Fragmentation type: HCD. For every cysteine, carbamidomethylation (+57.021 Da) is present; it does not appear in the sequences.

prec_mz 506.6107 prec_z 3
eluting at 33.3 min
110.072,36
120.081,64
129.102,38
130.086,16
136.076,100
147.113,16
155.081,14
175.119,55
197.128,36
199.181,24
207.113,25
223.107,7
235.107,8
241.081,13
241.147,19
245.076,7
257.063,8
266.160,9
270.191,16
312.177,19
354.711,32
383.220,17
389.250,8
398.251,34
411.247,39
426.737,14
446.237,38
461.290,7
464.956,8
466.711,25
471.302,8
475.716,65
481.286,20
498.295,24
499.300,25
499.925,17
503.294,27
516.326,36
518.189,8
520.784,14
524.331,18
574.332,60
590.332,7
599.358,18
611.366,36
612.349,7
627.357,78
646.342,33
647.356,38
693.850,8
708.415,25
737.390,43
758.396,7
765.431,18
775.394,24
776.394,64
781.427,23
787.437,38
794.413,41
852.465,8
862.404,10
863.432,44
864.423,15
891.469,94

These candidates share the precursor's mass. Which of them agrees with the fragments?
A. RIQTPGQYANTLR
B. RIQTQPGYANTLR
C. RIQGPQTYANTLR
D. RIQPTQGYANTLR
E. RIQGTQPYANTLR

B

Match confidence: 99%
Ions assigned: {"136.076": "immonium Y", "155.081": "int PG", "175.119": "y1", "207.113": "int YA-CO", "235.107": "int YA", "241.147": "b4-H2O²⁺", "270.191": "b2", "389.250": "y3", "398.251": "b3", "446.237": "y8²⁺", "471.302": "a4", "481.286": "b4-H2O", "499.300": "b4", "503.294": "y4", "574.332": "y5", "599.358": "a5", "627.357": "b5", "737.390": "y6", "776.394": "y7-H2O", "781.427": "b7", "794.413": "y7", "891.469": "y8"}